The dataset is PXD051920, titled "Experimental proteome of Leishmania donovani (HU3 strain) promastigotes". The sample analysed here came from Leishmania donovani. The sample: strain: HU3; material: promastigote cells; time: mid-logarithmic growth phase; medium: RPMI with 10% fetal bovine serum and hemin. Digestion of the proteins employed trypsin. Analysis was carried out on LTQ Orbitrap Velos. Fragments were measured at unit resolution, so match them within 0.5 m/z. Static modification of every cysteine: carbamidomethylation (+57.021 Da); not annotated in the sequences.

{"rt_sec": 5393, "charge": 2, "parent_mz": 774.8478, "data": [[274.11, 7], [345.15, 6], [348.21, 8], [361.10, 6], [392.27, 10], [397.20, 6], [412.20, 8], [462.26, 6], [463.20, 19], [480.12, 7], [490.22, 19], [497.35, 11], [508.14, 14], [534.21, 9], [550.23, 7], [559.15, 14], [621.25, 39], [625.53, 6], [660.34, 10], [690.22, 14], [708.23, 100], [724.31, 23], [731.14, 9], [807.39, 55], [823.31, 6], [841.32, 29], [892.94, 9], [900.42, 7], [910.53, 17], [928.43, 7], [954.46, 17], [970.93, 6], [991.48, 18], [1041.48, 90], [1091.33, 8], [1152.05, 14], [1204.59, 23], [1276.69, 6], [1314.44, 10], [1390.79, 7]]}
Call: TGDAYSFVSSADNSK (0.99)
PTMs: none | Calculated mass: 1547.6740 Da | Precursor error: +4.6 ppm | Intensity explained: 76% | Cleavages seen: 11 of 14 | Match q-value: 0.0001 | Order not fixed by the main ion series: T1-G2, N13-K15
What each peak is:
* 348.21 = y3
* 463.20 = y4
* 534.21 = y5
* 621.25 = y6
* 708.23 = y7
* 807.39 = y8
* 954.46 = y9
* 1041.48 = y10
* 1204.59 = y11
* 1390.79 = y13
* 274.11 = b3
* 345.15 = b4
* 508.14 = b5
* 841.32 = b8
* 928.43 = b9
* 690.22 = y7-H2O
* 490.22 = b5-H2O
* 823.31 = b8-H2O
* 910.53 = b9-H2O
* 480.12 = a5
* 900.42 = a9
* 724.31 = b7-H2O or y14++